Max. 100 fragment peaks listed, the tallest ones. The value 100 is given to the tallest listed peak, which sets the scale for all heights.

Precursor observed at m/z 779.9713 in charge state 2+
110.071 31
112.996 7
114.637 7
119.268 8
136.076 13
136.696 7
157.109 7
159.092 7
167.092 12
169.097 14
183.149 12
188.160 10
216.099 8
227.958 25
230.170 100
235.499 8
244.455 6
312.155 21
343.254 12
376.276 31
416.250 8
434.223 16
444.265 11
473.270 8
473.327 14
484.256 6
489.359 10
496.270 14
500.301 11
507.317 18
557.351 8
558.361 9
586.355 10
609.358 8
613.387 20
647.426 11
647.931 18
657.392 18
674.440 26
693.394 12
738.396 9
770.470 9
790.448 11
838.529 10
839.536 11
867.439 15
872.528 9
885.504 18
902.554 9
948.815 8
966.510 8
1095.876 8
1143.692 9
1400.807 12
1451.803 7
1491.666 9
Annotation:
* 376.28 = y(1) +K[TMT6plex]
* 489.36 = y(2) +L
* 674.44 = y(4) +GQ
* 902.55 = y(6) +LD
* 1143.69 = y(9) +GLA
* 416.25 = b(1) +[TMT6plex]-W
* 473.27 = b(2) +G
* 586.36 = b(3) +L
* 657.39 = b(4) +A
* 770.47 = b(5) +L
* 885.50 = b(6) +D
* 558.36 = a(3)
* 159.09 = Imm-W
* 230.17 = intact tag
Likeliest peptide: [TMT6plex]-WGLALDGQLK[TMT6plex] [99%]
Modified residues: a TMT 6/10/11-plex tag on the N-terminus and a TMT 6/10/11-plex tag on K10
Theoretical neutral mass: 1557.9285 Da
Error: -0.3 ppm
Matched intensity: 36%
Bond coverage: 8 of 9
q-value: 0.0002
Protein match: Kurtz arrestin (krz, Q9V393)
Stretches of unproven order: G7-Q8

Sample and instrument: Sample species: Drosophila melanogaster. Enzyme: trypsin. Spectra were acquired by HCD fragmentation; the instrument was Orbitrap Fusion.